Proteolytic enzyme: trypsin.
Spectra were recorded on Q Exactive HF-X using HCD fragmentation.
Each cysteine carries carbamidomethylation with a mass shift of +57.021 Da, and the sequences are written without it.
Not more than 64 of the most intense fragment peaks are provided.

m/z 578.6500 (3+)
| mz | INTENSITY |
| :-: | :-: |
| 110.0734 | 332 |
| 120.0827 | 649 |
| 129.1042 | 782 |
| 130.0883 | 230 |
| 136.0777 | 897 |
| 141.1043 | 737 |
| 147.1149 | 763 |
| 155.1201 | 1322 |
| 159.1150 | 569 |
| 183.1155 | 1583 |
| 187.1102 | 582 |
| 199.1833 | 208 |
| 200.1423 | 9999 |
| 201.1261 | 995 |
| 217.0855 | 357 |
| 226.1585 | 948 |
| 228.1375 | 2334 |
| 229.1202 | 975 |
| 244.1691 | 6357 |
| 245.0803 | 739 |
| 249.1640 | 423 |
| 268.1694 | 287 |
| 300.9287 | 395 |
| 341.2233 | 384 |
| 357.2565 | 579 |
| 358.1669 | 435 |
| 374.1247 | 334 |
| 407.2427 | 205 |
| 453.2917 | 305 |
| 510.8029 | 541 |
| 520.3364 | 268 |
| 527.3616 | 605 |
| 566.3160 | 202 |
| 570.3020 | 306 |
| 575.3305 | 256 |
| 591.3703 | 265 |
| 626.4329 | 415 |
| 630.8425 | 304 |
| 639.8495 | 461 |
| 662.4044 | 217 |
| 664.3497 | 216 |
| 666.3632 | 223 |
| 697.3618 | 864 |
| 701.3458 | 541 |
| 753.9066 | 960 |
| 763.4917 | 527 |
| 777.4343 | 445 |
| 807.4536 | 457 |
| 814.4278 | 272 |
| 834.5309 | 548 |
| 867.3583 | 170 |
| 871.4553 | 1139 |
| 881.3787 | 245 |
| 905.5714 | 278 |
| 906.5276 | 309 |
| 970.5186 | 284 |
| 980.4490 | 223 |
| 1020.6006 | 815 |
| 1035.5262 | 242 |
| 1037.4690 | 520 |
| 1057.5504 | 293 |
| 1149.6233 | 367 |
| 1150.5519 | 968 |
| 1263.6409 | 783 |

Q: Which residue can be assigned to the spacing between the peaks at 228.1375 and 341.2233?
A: Gap: 113.0858 | Match: leucine or isoleucine (L/I) | Residue mass: 113.0841

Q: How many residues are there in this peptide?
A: 16 residues.

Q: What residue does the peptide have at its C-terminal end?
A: K, that is, lysine.

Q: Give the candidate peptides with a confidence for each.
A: NILDEEN(+0.98)AAHVGIIPK
Confidence in the match: 99%
Competing matches: n/a

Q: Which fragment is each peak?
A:
ion	m/z
immonium H	110.0734
y1-H2O	129.1042
y1-NH3	130.0883
y1	147.1149
a2	200.1423
int(LD-CO)	201.1261
int(DE-CO)	217.0855
y2-H2O	226.1585
b2	228.1375
int(LD)	229.1202
y2	244.1691
int(DE)	245.0803
b3	341.2233
y3	357.2565
int(LDE)	358.1669
int(DEE)	374.1247
int(HVGI)	407.2427
y9++	453.2917
y10++	510.8029
y5	527.3616
y11-H2O++	566.3160
y11++	575.3305
y6	626.4329
y12-H2O++	630.8425
y12++	639.8495
y13++	697.3618
y14++	753.9066
y7	763.4917
y8	834.5309
y9	905.5714
y10	1020.6006

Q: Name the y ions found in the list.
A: y1, y2, y3, y5, y6, y7, y8, y9, y10, y11, y12, y13 and y14.

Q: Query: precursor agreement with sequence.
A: Error +16.5 ppm vs. calculated m/z 578.6405.

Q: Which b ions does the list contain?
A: b2 and b3.

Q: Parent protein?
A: Pyruvate kinase (pyk, A0A1D2LXA8, Brochothrix thermosphacta), residues 206 to 221.